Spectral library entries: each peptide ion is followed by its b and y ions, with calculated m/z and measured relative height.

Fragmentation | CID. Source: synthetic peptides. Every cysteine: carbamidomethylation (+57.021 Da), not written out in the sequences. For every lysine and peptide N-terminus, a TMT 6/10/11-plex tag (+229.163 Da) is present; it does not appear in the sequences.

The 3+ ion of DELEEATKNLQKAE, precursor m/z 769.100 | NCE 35
BEGIN PEAKS
345.20 393 "b_1"
474.24 279 "b_2"
576.36 311 "y_3"
587.32 229 "b_3"
644.90 197 "y_7^2+"
687.88 655 "b_8^2+"
695.43 459 "y_8^2+"
704.41 459 "y_4"
716.37 508 "b_4"
730.95 999 "y_9^2+"
744.90 606 "b_9^2+"
795.47 524 "y_10^2+"
801.44 410 "b_10^2+"
817.50 393 "y_5"
845.41 442 "b_5"
859.99 344 "y_11^2+"
865.47 442 "b_11^2+"
916.45 835 "b_6"
931.54 426 "y_6"
981.05 671 "y_13^2+"
1017.49 98 "b_7"
1044.10 33 "b_12^2+"
1079.62 49 "b_13^2+"
1288.80 49 "y_7"
1389.85 16 "y_8"
1601.88 33 "b_10"
1729.94 33 "b_11"
END PEAKS

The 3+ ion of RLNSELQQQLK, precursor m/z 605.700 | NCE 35
BEGIN PEAKS
307.20 20 "b_3^2+"
350.72 20 "b_4^2+"
373.24 10 "y_4^2+"
376.28 749 "y_1"
386.27 40 "b_1"
415.24 260 "b_5^2+"
437.27 10 "y_5^2+"
471.78 250 "b_6^2+"
489.36 739 "y_2"
493.81 10 "y_6^2+"
499.36 30 "b_2"
535.81 969 "b_7^2+"
558.33 20 "y_7^2+"
601.85 10 "y_8^2+"
613.40 20 "b_3"
617.42 370 "y_3"
658.87 10 "y_9^2+"
663.87 999 "b_9^2+"
700.43 20 "b_4"
720.41 360 "b_10^2+"
745.48 310 "y_4"
829.47 669 "b_5"
873.54 60 "y_5"
942.56 130 "b_6"
986.62 60 "y_6"
1070.62 140 "b_7"
1198.67 30 "b_8"
END PEAKS

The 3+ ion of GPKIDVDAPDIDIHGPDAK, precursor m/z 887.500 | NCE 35
BEGIN PEAKS
287.19 10 "b_1"
330.20 10 "y_4^2+"
358.71 70 "y_5^2+"
371.25 20 "b_3^2+"
376.28 220 "y_1"
427.24 230 "y_6^2+"
447.31 509 "y_2"
483.78 200 "y_7^2+"
485.31 370 "b_5^2+"
534.84 60 "b_6^2+"
541.30 10 "y_8^2+"
562.34 40 "y_3"
592.36 789 "b_7^2+"
597.84 230 "y_9^2+"
627.88 230 "b_8^2+"
655.35 50 "y_10^2+"
659.39 460 "y_4"
676.40 30 "b_9^2+"
703.88 160 "y_11^2+"
716.41 999 "y_5"
733.92 490 "b_10^2+"
739.40 430 "y_12^2+"
741.50 60 "b_3"
790.46 160 "b_11^2+"
796.91 50 "y_13^2+"
846.44 180 "y_14^2+"
847.97 679 "b_12^2+"
853.47 450 "y_6"
854.59 480 "b_4"
903.96 350 "y_15^2+"
960.50 80 "y_16^2+"
966.56 220 "y_7"
969.61 220 "b_5"
973.04 799 "b_14^2+"
1001.55 579 "b_15^2+"
1050.08 20 "b_16^2+"
1068.68 50 "b_6"
1081.58 90 "y_8"
1107.59 500 "b_17^2+"
1139.13 10 "y_17^2+"
1143.11 110 "b_18^2+"
1183.71 689 "b_7"
1187.65 60 "y_18^2+"
1194.67 70 "y_9"
1254.75 200 "b_8"
1309.69 30 "y_10"
1406.75 50 "y_11"
1466.83 100 "b_10"
1477.78 150 "y_12"
1579.91 30 "b_11"
1592.81 20 "y_13"
1691.88 40 "y_14"
1694.94 120 "b_12"
1806.91 40 "y_15"
1808.02 70 "b_13"
END PEAKS

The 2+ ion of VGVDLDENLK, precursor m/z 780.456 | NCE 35
BEGIN PEAKS
329.24 150 "b_1"
376.28 210 "y_1"
386.26 100 "b_2"
485.33 150 "b_3"
489.36 100 "y_2"
600.36 999 "b_4"
603.40 210 "y_3"
713.44 90 "b_5"
732.45 719 "y_4"
828.47 689 "b_6"
847.47 140 "y_5"
957.51 150 "b_7"
960.56 759 "y_6"
1071.55 110 "b_8"
1075.58 210 "y_7"
1174.65 30 "y_8"
1184.64 120 "b_9"
1231.67 300 "y_9"
END PEAKS

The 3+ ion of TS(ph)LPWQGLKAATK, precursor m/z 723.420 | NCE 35
BEGIN PEAKS
331.22 50 "b_1"
376.28 50 "y_1"
477.32 70 "y_2"
488.83 40 "y_5^2+"
498.22 50 "b_2"
545.37 40 "y_6^2+"
548.36 80 "y_3"
573.88 130 "y_7^2+"
611.30 30 "b_3"
619.40 120 "y_4"
637.91 30 "y_8^2+"
708.35 20 "b_4"
730.95 30 "y_9^2+"
775.43 60 "b_9^2+"
779.48 999 "y_10^2+"
810.95 70 "b_10^2+"
836.02 729 "y_11^2+"
846.47 50 "b_11^2+"
919.52 20 "y_12^2+"
976.66 40 "y_5"
1022.49 20 "b_6"
1146.76 30 "y_7"
1192.60 20 "b_8"
END PEAKS